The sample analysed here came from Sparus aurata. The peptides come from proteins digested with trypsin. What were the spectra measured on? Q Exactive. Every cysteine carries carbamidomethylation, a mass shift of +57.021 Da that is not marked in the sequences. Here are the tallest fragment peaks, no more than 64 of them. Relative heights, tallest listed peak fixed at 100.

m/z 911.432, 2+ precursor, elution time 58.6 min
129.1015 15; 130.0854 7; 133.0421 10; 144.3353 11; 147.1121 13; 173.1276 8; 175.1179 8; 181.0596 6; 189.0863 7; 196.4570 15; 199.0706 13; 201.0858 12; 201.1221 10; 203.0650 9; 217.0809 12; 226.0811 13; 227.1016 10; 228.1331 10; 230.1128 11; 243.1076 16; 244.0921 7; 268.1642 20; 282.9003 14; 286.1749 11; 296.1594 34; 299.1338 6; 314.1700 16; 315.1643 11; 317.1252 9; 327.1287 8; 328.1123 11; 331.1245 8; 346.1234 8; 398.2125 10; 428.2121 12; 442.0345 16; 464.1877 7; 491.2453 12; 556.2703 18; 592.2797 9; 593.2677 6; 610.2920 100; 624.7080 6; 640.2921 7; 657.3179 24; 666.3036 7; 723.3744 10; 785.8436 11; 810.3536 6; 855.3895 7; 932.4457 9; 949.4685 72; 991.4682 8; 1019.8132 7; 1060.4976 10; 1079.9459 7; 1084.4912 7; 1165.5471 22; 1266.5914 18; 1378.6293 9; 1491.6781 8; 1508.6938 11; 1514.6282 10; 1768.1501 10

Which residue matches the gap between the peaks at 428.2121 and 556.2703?
With a residue mass of 128.0586, glutamine (Q) matches the gap of 128.0582.

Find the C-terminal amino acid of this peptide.
The residue is lysine (K).

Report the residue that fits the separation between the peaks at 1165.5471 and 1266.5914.
Peak-to-peak difference 101.0443; matches threonine (T), residue mass 101.0477.

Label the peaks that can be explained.
147.1121 is y1 | 398.2125 is y3 | 610.2920 is y5 | 723.3744 is y6 | 949.4685 is y8 | 1165.5471 is y10 | 1266.5914 is y11 | 1508.6938 is y13 | 201.0858 is b2 | 314.1700 is b3 | 428.2121 is b4 | 556.2703 is b5 | 657.3179 is b6 | 129.1015 is y1-18 | 130.0854 is y1-17 | 592.2797 is y5-18 | 593.2677 is y5-17 | 932.4457 is y8-17 | 1060.4976 is y9-18 | 1491.6781 is y13-17 | 296.1594 is b3-18 | 640.2921 is b6-17 | 286.1749 is a3 | 173.1276 is internal SI-28 | 189.0863 is internal TS | 199.0706 is internal SE-18 | 201.1221 is internal SI | 217.0809 is internal SE | 227.1016 is internal EP | 228.1331 is internal IN | 230.1128 is internal QT | 243.1076 is internal NQ | 315.1643 is internal SIN | 327.1287 is internal PDN | 464.1877 is internal PDNH | 666.3036 is internal PEIPDN

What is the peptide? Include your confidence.
(ac)-ASINQTSEPEIPDNHK
Conf.: 99%

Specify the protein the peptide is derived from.
AKT1 substrate 1 (proline-rich) (akt1s1, A0A671XJ86), residues 2 to 17.

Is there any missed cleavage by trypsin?
No site was missed.

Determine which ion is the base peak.
The ion y5 accounts for m/z 610.2920: the last 5 residues (PDNHK), charge 1+.